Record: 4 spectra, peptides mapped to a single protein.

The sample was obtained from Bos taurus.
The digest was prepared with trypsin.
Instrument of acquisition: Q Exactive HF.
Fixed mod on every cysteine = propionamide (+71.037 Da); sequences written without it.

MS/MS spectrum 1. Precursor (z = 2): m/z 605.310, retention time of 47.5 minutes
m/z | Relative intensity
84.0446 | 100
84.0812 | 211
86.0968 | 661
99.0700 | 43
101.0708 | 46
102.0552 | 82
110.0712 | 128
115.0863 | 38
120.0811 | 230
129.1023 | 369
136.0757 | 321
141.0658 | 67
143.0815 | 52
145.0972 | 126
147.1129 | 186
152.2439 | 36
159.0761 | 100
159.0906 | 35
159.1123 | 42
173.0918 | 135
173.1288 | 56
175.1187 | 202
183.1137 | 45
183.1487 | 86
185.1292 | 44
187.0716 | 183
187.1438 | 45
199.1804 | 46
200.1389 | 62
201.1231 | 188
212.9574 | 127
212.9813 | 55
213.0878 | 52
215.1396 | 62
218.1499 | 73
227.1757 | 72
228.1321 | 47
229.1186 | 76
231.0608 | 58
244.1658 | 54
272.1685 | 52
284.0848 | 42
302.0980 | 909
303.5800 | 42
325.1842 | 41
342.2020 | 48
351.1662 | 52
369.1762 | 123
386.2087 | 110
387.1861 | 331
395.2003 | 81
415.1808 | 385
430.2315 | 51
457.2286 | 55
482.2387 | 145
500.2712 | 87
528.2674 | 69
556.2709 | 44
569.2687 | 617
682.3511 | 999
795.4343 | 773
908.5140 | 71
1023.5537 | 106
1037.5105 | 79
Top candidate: ADDIILSSGYR (confidence 99%)
Fragment ions: 86.0968 immonium L/I, 136.0757 immonium Y, 159.0761 a2, 173.1288 internal-LS-CO, 175.1187 y1, 183.1137 internal-LS-H2O, 187.0716 b2, 199.1804 internal-II-CO, 201.1231 internal-LS, 227.1757 internal-II, 229.1186 internal-DI, 231.0608 internal-DD, 284.0848 b3-H2O, 302.0980 b3, 342.2020 internal-DII, 387.1861 a4, 395.2003 y3, 415.1808 b4, 457.2286 internal-DDII, 482.2387 y4, 500.2712 a5, 528.2674 b5, 569.2687 y5, 682.3511 y6, 795.4343 y7, 908.5140 y8, 1023.5537 y9

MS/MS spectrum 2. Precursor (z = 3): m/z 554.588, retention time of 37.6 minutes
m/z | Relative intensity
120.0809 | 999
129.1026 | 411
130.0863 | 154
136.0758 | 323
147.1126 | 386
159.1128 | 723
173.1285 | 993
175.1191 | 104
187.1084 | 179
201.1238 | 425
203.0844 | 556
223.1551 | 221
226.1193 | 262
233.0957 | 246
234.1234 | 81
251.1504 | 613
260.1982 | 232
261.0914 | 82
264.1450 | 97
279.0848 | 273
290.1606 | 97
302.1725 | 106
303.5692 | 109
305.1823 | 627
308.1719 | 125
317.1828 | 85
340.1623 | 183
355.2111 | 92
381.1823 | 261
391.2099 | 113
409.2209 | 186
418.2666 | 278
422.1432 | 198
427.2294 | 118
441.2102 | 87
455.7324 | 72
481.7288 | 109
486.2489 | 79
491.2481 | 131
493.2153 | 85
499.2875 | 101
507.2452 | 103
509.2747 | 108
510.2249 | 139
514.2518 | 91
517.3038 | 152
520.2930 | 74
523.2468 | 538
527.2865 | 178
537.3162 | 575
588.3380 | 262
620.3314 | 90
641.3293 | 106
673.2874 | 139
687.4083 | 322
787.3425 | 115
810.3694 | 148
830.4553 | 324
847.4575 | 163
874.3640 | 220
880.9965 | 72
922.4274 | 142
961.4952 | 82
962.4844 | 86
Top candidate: TVTPQNFSNYESM[Oxidation]K (confidence 99%)
Fragment ions: 120.0809 immonium F, 129.1026 y1-H2O, 130.0863 y1-NH3, 136.0758 immonium Y, 147.1126 y1, 173.1285 a2, 201.1238 b2, 302.1725 b3, 317.1828 y3-CH4SO, 340.1623 internal-PQN, 381.1823 y3, 441.2102 internal-TPQN, 499.2875 a5, 509.2747 b5-H2O, 510.2249 y4, 527.2865 b5, 641.3293 b6, 673.2874 y5, 787.3425 y6, 810.3694 y7-CH4SO, 874.3640 y7

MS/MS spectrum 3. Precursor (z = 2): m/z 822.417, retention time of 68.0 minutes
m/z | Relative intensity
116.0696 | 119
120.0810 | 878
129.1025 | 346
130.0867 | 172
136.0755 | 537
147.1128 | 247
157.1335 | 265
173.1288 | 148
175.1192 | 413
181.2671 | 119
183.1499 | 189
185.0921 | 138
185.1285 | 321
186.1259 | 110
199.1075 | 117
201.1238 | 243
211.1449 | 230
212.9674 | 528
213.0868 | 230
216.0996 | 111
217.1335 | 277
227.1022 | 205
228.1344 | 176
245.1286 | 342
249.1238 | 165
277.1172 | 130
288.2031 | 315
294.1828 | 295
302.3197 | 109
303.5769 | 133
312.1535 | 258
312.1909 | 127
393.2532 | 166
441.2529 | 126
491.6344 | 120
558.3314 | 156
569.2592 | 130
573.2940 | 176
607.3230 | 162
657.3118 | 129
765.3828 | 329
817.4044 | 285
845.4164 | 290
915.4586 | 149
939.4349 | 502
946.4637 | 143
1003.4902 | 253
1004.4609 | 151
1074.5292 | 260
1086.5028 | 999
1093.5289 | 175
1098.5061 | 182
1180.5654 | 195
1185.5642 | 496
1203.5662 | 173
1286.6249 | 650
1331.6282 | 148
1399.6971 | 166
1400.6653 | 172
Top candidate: FPITVFCSAPTAYR (confidence 99%)
Fragment ions: 120.0810 immonium F, 136.0755 immonium Y, 173.1288 internal-TV-CO, 175.1192 y1, 183.1499 internal-PI-CO, 199.1075 internal-PT, 201.1238 internal-TV, 211.1449 internal-PI, 217.1335 a2, 245.1286 b2, 294.1828 internal-PIT-H2O, 312.1909 internal-PIT, 441.2529 b4-H2O, 558.3314 b5, 607.3230 y5, 765.3828 y7, 939.4349 y8, 1086.5028 y9, 1185.5642 y10, 1286.6249 y11, 1399.6971 y12

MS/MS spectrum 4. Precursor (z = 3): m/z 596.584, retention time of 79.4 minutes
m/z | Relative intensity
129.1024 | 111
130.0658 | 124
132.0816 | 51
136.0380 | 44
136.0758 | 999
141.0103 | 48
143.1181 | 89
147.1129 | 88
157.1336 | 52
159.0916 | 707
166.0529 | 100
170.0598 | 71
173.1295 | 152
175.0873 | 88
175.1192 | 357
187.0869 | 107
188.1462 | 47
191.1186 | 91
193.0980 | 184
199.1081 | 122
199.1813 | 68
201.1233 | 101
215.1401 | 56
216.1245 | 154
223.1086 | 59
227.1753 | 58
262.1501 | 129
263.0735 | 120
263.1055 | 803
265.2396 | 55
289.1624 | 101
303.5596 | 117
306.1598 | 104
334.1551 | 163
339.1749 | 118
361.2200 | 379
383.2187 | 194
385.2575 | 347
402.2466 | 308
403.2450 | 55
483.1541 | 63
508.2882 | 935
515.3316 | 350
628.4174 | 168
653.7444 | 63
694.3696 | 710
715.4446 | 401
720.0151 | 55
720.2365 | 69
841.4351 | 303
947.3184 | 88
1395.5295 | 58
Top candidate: GYM[Oxidation]DEDGYFWFVSR (confidence 99%)
Fragment ions: 136.0758 immonium Y, 159.0916 immonium W, 175.1192 y1, 193.0980 a2, 262.1501 y2, 306.1598 internal-FW-CO, 334.1551 internal-FW, 339.1749 y5-NH3++, 361.2200 y3, 483.1541 b4, 508.2882 y4, 694.3696 y5, 841.4351 y6, 947.3184 b8

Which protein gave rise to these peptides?
medium-chain acyl-CoA ligase (ACSM3, F1MES1).

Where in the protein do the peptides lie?
TVTPQNFSNYESMK (34-47), FPITVFCSAPTAYR (318-331), GYMDEDGYFWFVSR (463-476), ADDIILSSGYR (477-487).

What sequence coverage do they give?
A total of 53 of 586 residues (9%).